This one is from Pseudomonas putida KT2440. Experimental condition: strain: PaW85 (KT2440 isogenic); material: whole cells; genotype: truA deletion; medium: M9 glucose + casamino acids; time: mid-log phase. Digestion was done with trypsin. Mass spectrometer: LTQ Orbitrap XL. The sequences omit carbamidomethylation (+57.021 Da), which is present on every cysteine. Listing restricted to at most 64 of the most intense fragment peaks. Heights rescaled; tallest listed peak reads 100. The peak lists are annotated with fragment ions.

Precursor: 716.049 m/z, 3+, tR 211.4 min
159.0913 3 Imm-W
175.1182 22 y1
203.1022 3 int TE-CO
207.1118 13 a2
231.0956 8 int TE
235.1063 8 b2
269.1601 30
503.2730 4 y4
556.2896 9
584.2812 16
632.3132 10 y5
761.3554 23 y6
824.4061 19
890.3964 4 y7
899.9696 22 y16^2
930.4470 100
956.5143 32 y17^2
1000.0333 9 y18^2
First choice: FSLSLRPILGATEEEAWAR
Posterior probability: 90%
Mods: none | Elemental formula: C97H152N26O29 | Theoretical neutral mass: 2145.1219 Da | Bond coverage: 8 of 18 | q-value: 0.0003 | Protein's organism: Pseudomonas putida | Precursor neutral mass: 2145.125 Da | Order taken from the database: S4-T12, A16-A18